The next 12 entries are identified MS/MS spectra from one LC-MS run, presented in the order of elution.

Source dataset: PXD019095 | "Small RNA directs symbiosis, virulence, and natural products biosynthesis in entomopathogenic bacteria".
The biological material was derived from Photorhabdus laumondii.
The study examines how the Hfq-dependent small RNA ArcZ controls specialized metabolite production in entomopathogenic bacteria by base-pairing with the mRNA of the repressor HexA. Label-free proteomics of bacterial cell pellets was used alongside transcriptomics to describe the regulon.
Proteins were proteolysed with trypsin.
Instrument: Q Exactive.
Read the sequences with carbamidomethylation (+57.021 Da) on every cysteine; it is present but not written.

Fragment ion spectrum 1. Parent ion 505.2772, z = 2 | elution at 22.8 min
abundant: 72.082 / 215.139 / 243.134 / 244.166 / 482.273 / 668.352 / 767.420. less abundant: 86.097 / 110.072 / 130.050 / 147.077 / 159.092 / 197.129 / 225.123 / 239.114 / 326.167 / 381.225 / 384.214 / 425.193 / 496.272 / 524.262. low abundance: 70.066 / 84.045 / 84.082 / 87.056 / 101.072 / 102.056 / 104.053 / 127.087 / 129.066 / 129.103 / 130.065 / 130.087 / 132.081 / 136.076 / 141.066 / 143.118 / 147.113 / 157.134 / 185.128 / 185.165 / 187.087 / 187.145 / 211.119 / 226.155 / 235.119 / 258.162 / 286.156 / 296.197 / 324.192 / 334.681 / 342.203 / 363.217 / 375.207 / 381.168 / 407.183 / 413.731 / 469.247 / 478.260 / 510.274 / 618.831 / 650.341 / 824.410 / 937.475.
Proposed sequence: ELVWTHPK [99%]
Modified residues: none
Calculated monoisotopic mass: 1008.5393 Da
Precursor mass error: +0.6 ppm
Matched intensity: 85%
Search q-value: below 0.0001
Annotation: 72.082 [imm V]; 215.139 [a2]; 668.352 [y5]; 243.134 [b2]; 244.166 [y2]; 767.420 [y6]; 482.273 [y4]; 86.097 [imm L/I]; 159.092 [imm W]; 425.193 [internal WTH]; 110.072 [imm H]; 381.225 [y3]; 225.123 [b2-H2O]; 384.214 [y6++]; 524.262 [internal VWTH]; 496.272 [parent-H2O++]; 326.167 [y5-NH3++]; 239.114 [internal TH]; 102.056 [a1]; 407.183 [internal WTH-H2O]; 84.045 [imm E-H2O]; 334.681 [y5++]; 129.103 [y1-H2O]; 226.155 [y2-H2O]; 84.082 [imm K-NH3]; 70.066 [imm P]; 147.113 [y1]; 286.156 [internal VW]; 342.203 [b3]; 650.341 [y5-H2O]; 324.192 [b3-H2O]; 510.274 [b4-H2O]; 363.217 [y3-H2O]; 235.119 [internal HP]; 258.162 [internal VW-CO]; 211.119 [internal TH-CO]; 375.207 [y6-H2O++]; 130.087 [y1-NH3]

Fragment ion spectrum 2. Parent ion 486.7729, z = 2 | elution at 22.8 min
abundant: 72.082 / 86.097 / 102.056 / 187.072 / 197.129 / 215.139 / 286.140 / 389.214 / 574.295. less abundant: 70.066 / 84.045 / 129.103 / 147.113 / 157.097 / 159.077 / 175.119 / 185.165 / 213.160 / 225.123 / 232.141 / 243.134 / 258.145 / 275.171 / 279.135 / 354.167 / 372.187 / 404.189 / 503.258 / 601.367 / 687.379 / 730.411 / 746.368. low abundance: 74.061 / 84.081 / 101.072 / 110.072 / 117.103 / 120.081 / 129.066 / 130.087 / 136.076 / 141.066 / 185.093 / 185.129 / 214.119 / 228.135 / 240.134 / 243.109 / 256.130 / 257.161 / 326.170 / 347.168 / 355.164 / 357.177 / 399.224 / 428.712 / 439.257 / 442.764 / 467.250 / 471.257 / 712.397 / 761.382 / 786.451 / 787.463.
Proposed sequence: ELEIVNQK [99%]
Modified residues: none
Calculated monoisotopic mass: 971.5288 Da
Precursor mass error: +2.6 ppm
Matched intensity: 52%
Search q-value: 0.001
Annotation: 86.097 [imm L/I]; 215.139 [a2]; 72.082 [imm V]; 102.056 [a1]; 389.214 [y3]; 601.367 [y5]; 730.411 [y6]; 225.123 [b2-H2O]; 354.167 [b3-H2O]; 243.134 [b2]; 258.145 [y2-NH3]; 185.165 [internal IV-CO]; 84.045 [imm E-H2O]; 275.171 [y2]; 129.103 [y1-H2O]; 147.113 [y1]; 213.160 [internal IV]; 243.109 [internal NQ]; 712.397 [y6-H2O]; 471.257 [y4-NH3]; 101.072 [imm Q]; 84.081 [imm K-NH3]; 257.161 [y2-H2O]; 467.250 [b4-H2O]; 214.119 [internal VN]; 130.087 [y1-NH3]
Probable co-eluting peptide: GELVAQAER (2+, m/z 486.76): 175.119 [y1]; 187.072 [b2]; 399.224 [b4]; 503.258 [y4]; 574.295 [y5]; 786.451 [y7]

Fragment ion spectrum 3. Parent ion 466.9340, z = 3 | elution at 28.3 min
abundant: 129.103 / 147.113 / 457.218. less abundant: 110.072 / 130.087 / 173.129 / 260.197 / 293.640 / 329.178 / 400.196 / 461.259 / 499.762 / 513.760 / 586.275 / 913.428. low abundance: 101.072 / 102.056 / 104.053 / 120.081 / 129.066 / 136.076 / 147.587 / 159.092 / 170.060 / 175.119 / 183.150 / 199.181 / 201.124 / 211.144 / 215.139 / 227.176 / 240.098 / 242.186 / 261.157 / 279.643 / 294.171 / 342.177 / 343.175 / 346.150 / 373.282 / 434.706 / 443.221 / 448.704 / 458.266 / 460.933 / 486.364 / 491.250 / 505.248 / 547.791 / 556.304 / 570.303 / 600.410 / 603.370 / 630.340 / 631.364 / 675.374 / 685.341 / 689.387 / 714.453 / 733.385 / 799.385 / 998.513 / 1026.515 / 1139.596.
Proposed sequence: HRYEVNNLLLK [99%]
Modified residues: none
Calculated monoisotopic mass: 1397.7779 Da
Precursor mass error: +1.6 ppm
Matched intensity: 61%
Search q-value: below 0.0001
Annotation: 147.113 [y1]; 129.103 [y1-H2O]; 513.760 [b8++]; 130.087 [y1-NH3]; 110.072 [imm H]; 293.640 [b4++]; 260.197 [y2]; 400.196 [b6++]; 913.428 [b7]; 461.259 [parent-NH3+++]; 586.275 [b4]; 448.704 [b7-NH3++]; 136.076 [imm Y]; 343.175 [b5++]; 505.248 [b8-NH3++]; 1026.515 [b8]; 570.303 [b9++]; 714.453 [y6]; 373.282 [y3]; 799.385 [b6]; 199.181 [internal LL-CO]; 631.364 [y10++]; 685.341 [b5]; 600.410 [y5]; 342.177 [internal NNL]; 147.587 [b2++]; 460.933 [parent-H2O+++]; 102.056 [imm E]; 242.186 [y2-H2O]; 227.176 [internal LL]; 1139.596 [b9]; 486.364 [y4]; 294.171 [b2]; 998.513 [a8]

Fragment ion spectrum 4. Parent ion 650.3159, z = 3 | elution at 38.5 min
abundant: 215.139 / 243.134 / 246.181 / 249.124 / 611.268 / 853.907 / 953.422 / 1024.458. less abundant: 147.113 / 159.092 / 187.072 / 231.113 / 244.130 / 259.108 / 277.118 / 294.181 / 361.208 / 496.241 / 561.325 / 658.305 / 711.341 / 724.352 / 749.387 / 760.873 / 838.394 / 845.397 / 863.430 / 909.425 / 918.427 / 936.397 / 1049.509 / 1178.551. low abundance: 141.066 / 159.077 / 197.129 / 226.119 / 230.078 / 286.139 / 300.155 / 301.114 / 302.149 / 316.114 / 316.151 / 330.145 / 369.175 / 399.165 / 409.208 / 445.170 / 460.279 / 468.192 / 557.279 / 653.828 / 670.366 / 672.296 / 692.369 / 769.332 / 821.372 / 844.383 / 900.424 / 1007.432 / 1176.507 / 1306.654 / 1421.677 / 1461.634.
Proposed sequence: LEGEVDKEWNGMTVDVK [99%]
Modified residues: none
Calculated monoisotopic mass: 1947.9248 Da
Precursor mass error: +0.6 ppm
Matched intensity: 53%
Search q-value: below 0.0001
Annotation: 215.139 [a2]; 246.181 [y2]; 853.907 [y15++]; 243.134 [b2]; 147.113 [y1]; 1049.509 [y9]; 749.387 [y7]; 1178.551 [y10]; 863.430 [y8]; 187.072 [internal EG]; 361.208 [y3]; 918.427 [y16++]; 561.325 [y5]; 159.092 [imm W]; 244.130 [internal DK]; 760.873 [y13++]; 711.341 [y12++]; 909.425 [y16-H2O++]; 653.828 [y11++]; 300.155 [b3]; 316.151 [internal TVD]; 900.424 [b8]; 1421.677 [y12]; 460.279 [y4]; 316.114 [internal EGE]; 159.077 [internal EG-CO]; 692.369 [y6]; 1306.654 [y11]; 286.139 [internal GEV]
Probable co-eluting peptide: EFADNLDSDFK (2+, m/z 650.79): 277.118 [b2]; 294.181 [y2]; 409.208 [y3]; 496.241 [y4]; 611.268 [y5]; 724.352 [y6]; 838.394 [y7]; 953.422 [y8]; 1024.458 [y9]

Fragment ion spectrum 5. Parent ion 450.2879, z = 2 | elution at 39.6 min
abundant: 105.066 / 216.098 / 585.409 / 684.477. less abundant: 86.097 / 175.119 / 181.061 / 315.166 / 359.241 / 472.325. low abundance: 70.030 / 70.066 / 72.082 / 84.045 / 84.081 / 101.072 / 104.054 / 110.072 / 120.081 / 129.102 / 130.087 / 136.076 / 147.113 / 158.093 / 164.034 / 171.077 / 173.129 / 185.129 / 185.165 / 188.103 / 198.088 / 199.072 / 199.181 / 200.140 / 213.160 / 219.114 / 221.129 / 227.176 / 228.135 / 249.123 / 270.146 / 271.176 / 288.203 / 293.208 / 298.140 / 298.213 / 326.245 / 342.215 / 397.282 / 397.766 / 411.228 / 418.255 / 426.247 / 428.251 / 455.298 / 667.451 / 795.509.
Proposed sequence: SQVLLALR [99%]
Modified residues: none
Calculated monoisotopic mass: 898.5600 Da
Precursor mass error: +1.4 ppm
Matched intensity: 77%
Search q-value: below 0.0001
Annotation: 216.098 [b2]; 684.477 [y6]; 585.409 [y5]; 472.325 [y4]; 86.097 [imm L/I]; 315.166 [b3]; 359.241 [y3]; 175.119 [y1]; 199.072 [b2-NH3]; 72.082 [imm V]; 795.509 [y7-NH3]; 188.103 [a2]; 298.140 [b3-NH3]; 288.203 [y2]; 198.088 [b2-H2O]; 185.165 [internal VL-CO]; 342.215 [y3-NH3]; 213.160 [internal VL]; 271.176 [y2-NH3]; 326.245 [internal VLL]; 185.129 [internal LA]; 101.072 [imm Q]; 298.213 [internal LLA]; 428.251 [b4]; 397.282 [internal VLLA]; 84.045 [imm Q-NH3]; 199.181 [internal LL-CO]; 158.093 [y1-NH3]; 200.140 [internal QV-CO]; 455.298 [y4-NH3]; 227.176 [internal LL]; 411.228 [b4-NH3]; 228.135 [internal QV]; 667.451 [y6-NH3]; 293.208 [y5++]

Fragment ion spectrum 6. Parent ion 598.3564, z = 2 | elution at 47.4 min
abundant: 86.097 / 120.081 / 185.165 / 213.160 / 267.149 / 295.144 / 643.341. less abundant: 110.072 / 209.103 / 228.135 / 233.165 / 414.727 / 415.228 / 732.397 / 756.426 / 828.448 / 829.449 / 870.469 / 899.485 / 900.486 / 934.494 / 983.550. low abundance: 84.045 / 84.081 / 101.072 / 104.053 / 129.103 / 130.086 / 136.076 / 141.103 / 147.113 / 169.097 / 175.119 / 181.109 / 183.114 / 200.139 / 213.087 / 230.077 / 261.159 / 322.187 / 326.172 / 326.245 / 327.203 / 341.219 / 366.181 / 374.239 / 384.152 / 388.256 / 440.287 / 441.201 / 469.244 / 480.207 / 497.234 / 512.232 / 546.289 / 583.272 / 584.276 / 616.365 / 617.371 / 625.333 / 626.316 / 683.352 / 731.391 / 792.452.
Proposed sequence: LVINIPGDNIK [99%]
Modified residues: none
Calculated monoisotopic mass: 1194.6972 Da
Precursor mass error: +0.9 ppm
Matched intensity: 39%
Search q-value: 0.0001
Annotation: 643.341 [y6]; 86.097 [imm L/I]; 185.165 [a2]; 213.160 [b2]; 983.550 [y9]; 870.469 [y8]; 756.426 [y7]; 341.219 [internal INI]; 497.234 [internal PGDNI]; 129.103 [y1-H2O]; 440.287 [b4]; 147.113 [y1]; 384.152 [internal PGDN]; 84.081 [imm K-NH3]; 327.203 [internal VIN]; 374.239 [y3]; 626.316 [y6-NH3]; 326.245 [b3]; 546.289 [y5]; 130.086 [y1-NH3]; 625.333 [y6-H2O]
Probable co-eluting peptide: FFAPDIDAAVK (2+, m/z 597.31): 295.144 [b2]; 366.181 [b3]; 388.256 [y4]; 616.365 [y6]; 731.391 [y7]; 828.448 [y8]; 899.485 [y9]

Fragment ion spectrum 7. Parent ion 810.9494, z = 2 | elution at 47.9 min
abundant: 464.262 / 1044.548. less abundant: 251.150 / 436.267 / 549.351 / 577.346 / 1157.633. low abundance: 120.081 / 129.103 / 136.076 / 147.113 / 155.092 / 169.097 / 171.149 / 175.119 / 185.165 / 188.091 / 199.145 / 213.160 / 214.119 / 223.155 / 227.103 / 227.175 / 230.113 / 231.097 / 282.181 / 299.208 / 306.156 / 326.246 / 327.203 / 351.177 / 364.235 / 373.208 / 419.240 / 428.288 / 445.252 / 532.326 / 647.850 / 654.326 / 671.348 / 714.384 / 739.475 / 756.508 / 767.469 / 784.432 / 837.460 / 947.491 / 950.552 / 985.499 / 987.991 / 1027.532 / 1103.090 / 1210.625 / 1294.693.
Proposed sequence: GGVLHIPYLPEQAAR [99%]
Modified residues: none
Calculated monoisotopic mass: 1619.8784 Da
Precursor mass error: +3.6 ppm
Matched intensity: 85%
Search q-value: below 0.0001
Annotation: 1044.548 [y9]; 464.262 [b5]; 577.346 [b6]; 436.267 [a5]; 549.351 [a6]; 1157.633 [y10]; 251.150 [internal LH]; 223.155 [internal LH-CO]; 214.119 [b3]; 671.348 [y6]; 1294.693 [y11]; 364.235 [internal LHI]; 419.240 [b8++]; 445.252 [y4]; 136.076 [imm Y]; 175.119 [y1]; 227.103 [internal PE]; 327.203 [b4]; 784.432 [y7]; 947.491 [y8]; 950.552 [b9]; 185.165 [internal VL-CO]; 213.160 [internal VL]; 654.326 [y6-NH3]; 299.208 [a4]; 837.460 [b8]; 647.850 [y11++]

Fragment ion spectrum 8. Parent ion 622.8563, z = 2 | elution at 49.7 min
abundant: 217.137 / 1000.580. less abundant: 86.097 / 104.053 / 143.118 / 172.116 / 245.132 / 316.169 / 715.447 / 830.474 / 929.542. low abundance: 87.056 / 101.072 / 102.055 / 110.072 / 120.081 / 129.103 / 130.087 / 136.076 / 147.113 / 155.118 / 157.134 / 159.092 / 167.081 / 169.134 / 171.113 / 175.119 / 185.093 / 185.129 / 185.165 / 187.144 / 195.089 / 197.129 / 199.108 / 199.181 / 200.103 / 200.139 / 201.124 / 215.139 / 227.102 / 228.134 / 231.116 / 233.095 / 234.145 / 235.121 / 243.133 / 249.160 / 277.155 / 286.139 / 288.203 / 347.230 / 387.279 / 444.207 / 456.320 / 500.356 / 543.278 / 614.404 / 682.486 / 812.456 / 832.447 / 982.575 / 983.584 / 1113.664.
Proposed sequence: MIAVDTNIVLR [99%]
Modified residues: none
Calculated monoisotopic mass: 1243.6958 Da
Precursor mass error: +1.8 ppm
Matched intensity: 79%
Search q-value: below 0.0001
Annotation: 217.137 [a2]; 1000.580 [y9]; 245.132 [b2]; 830.474 [y7]; 86.097 [imm L/I]; 929.542 [y8]; 316.169 [b3]; 104.053 [imm M]; 715.447 [y6]; 143.118 [internal AV-CO]; 175.119 [y1]; 171.113 [internal AV]; 185.129 [internal IA]; 1113.664 [y10]; 614.404 [y5]; 288.203 [y2]; 500.356 [y4]; 157.134 [internal IA-CO]; 286.139 [internal AVD]; 200.139 [internal NI-CO]; 444.207 [internal DTNI]; 982.575 [y9-H2O]; 87.056 [imm N]; 812.456 [y7-H2O]; 228.134 [internal NI]

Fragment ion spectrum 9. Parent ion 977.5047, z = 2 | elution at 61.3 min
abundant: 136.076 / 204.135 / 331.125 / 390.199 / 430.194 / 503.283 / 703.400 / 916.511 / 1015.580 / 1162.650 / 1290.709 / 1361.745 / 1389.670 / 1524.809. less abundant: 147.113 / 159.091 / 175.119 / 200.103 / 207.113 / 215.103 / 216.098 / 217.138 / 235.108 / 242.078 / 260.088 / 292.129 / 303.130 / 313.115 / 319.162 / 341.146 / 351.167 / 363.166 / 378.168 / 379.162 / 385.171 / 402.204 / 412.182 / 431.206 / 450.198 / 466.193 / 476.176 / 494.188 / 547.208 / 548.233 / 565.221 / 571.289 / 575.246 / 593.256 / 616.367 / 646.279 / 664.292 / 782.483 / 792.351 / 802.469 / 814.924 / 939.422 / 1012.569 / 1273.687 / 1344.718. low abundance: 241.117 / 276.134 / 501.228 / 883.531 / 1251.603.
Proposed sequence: VDSGAYAQFVNVSLIADGK [99%]
Modified residues: none
Calculated monoisotopic mass: 1952.9844 Da
Precursor mass error: +5.4 ppm
Matched intensity: 79%
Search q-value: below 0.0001
Annotation: 1162.650 [y11]; 390.199 [y4]; 331.125 [internal DSGA]; 703.400 [y7]; 916.511 [y9]; 1361.745 [y13]; 1015.580 [y10]; 1290.709 [y12]; 503.283 [y5]; 204.135 [y2]; 136.076 [imm Y]; 1524.809 [y14]; 430.194 [b5]; 319.162 [y3]; 1273.687 [y12-NH3]; 216.098 [internal SGA]; 616.367 [y6]; 802.469 [y8]; 593.256 [b6]; 664.292 [b7]; 363.166 [internal YAQ]; 379.162 [internal SGAY]; 215.103 [b2]; 260.088 [internal DSG]; 792.351 [b8]; 939.422 [b9]; 402.204 [a5]; 292.129 [internal GAY]; 235.108 [internal AY]; 341.146 [b4-H2O]; 412.182 [b5-H2O]; 575.246 [b6-H2O]; 1344.718 [y13-NH3]; 147.113 [y1]; 207.113 [internal AY-CO]; 242.078 [internal DSG-H2O]; 200.103 [internal AQ]; 646.279 [b7-H2O]; 276.134 [internal QF]; 1251.603 [b12]

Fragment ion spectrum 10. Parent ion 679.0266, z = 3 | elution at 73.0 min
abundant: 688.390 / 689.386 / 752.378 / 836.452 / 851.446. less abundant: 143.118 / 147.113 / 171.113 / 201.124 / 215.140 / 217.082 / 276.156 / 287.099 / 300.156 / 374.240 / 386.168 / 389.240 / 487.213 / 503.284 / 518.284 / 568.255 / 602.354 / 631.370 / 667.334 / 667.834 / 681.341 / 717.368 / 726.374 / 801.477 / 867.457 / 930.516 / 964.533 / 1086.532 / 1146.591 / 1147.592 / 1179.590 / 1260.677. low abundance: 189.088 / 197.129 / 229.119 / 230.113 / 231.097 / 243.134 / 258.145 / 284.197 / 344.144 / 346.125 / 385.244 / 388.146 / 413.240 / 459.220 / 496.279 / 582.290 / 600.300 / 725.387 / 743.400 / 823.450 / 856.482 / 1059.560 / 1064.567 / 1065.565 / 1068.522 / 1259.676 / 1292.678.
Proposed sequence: GLLTETQLDDIFSVENLK [99%]
Modified residues: none
Calculated monoisotopic mass: 2034.0521 Da
Precursor mass error: +2.9 ppm
Matched intensity: 45%
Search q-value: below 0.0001
Annotation: 689.386 [y6]; 836.452 [y7]; 143.118 [a2]; 503.284 [y4]; 602.354 [y5]; 171.113 [b2]; 1086.532 [b10]; 147.113 [y1]; 374.240 [y3]; 726.374 [b7-NH3]; 215.140 [internal LT]; 201.124 [internal LD-CO]; 1179.590 [y10]; 385.244 [b4]; 725.387 [b7-H2O]; 284.197 [b3]; 230.113 [internal TQ]; 1065.565 [y9 M+1]; 197.129 [internal LT-H2O]; 1064.567 [y9]; 231.097 [internal TE]; 1068.522 [b10-H2O]; 496.279 [b5-H2O]; 344.144 [internal LDD]; 1292.678 [y11]; 229.119 [internal LD]; 856.482 [b8]; 743.400 [b7]

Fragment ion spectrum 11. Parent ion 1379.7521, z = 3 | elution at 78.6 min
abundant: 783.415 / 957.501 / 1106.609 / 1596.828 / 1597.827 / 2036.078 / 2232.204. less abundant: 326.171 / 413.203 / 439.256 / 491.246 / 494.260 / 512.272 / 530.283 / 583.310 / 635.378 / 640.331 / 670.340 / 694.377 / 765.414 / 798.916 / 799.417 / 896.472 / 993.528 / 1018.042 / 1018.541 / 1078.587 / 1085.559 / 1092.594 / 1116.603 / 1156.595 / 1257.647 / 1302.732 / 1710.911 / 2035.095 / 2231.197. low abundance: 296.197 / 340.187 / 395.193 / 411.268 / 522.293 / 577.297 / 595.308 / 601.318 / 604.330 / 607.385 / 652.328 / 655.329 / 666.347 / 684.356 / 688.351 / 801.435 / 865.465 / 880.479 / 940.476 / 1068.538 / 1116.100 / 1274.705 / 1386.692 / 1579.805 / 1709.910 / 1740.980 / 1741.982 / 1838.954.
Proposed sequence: EVTTVASLPIPVVTEEQLPVPVEIPLETAQPQQLTENK [90%]
Modified residues: none
Calculated monoisotopic mass: 4136.2144 Da
Precursor mass error: +4.8 ppm
Matched intensity: 66%
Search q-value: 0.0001
Annotation: 957.501 [y8]; 1597.827 [y14 M+1]; 1596.828 [y14]; 2232.204 [y20 M+1]; 326.171 [internal PVE]; 2231.197 [y20]; 512.272 [b5-H2O]; 439.256 [internal PVEI]; 1018.541 [y18++ M+1]; 1257.647 [y11]; 799.417 [y14++ M+1]; 670.340 [b7-H2O]; 635.378 [internal PVPVEI]; 491.246 [y4]; 640.331 [internal PLETAQ]; 1085.559 [y9]; 1116.603 [y20++ M+1]; 1018.042 [y18++]; 413.203 [b4-H2O]; 798.916 [y14++]; 583.310 [b6-H2O]; 530.283 [b5]; 1710.911 [y15 M+1]; 1156.595 [y10]; 1068.538 [y9-NH3]; 801.435 [b8]; 601.318 [b6]; 1709.910 [y15]; 604.330 [y5]; 1838.954 [y16]; 1386.692 [y12]; 655.329 [internal PVVTEE]; 1579.805 [y14-NH3]; 522.293 [internal PVPVE]; 340.187 [internal EIP]; 688.351 [b7]; 940.476 [y8-NH3]; 1116.100 [y20++]; 880.479 [b9-H2O]; 296.197 [internal PVV]; 607.385 [internal PIPVVT]

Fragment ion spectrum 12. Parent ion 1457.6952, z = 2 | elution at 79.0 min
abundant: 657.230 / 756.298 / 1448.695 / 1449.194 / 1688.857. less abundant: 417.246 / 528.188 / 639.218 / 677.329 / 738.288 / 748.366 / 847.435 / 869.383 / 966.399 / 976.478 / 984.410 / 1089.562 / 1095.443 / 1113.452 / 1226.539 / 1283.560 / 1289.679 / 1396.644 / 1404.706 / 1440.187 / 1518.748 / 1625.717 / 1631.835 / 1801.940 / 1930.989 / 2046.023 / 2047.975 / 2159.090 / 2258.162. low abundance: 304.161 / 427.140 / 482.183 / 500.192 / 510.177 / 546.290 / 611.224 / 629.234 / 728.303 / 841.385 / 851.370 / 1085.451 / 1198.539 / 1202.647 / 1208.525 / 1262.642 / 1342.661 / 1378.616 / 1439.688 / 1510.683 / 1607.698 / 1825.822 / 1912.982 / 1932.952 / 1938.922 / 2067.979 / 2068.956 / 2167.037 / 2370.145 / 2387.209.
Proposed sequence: ETCHEVLDELGLNDSLLEVAMELER [99%]
Modified residues: only the fixed ones
Calculated monoisotopic mass: 2913.3736 Da
Precursor mass error: +0.8 ppm
Matched intensity: 93%
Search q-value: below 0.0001
Annotation: 1449.194 [parent-NH3++]; 1688.857 [y15]; 756.298 [b6]; 657.230 [b5]; 1448.695 [parent-H2O++]; 2159.090 [y19]; 984.410 [b8]; 748.366 [y6]; 1289.679 [y11]; 1113.452 [b9]; 2046.023 [y18]; 1226.539 [b10]; 869.383 [b7]; 1930.989 [y17]; 1518.748 [y13]; 1801.940 [y16]; 847.435 [y7]; 2258.162 [y20]; 976.478 [y8]; 639.218 [b5-H2O]; 738.288 [b6-H2O]; 528.188 [b4]; 1631.835 [y14]; 677.329 [y5]; 966.399 [b8-H2O]; 1089.562 [y9]; 417.246 [y3]; 1404.706 [y12]; 1396.644 [b12]; 1283.560 [b11]; 1625.717 [b14]; 1095.443 [b9-H2O]; 2387.209 [y21]; 546.290 [y4]; 1208.525 [b10-H2O]; 851.370 [b7-H2O]; 1262.642 [y22++]; 2167.037 [b19]; 629.234 [a5]; 510.177 [b4-H2O]; 500.192 [a4]; 728.303 [a6]; 1202.647 [y10]; 1510.683 [b13]; 304.161 [y2]; 1938.922 [b17]; 1912.982 [y17-H2O]; 1198.539 [a10]; 1607.698 [b14-H2O]; 427.140 [internal CHE]; 1342.661 [y23++]; 1085.451 [a9]; 841.385 [a7]; 1825.822 [b16]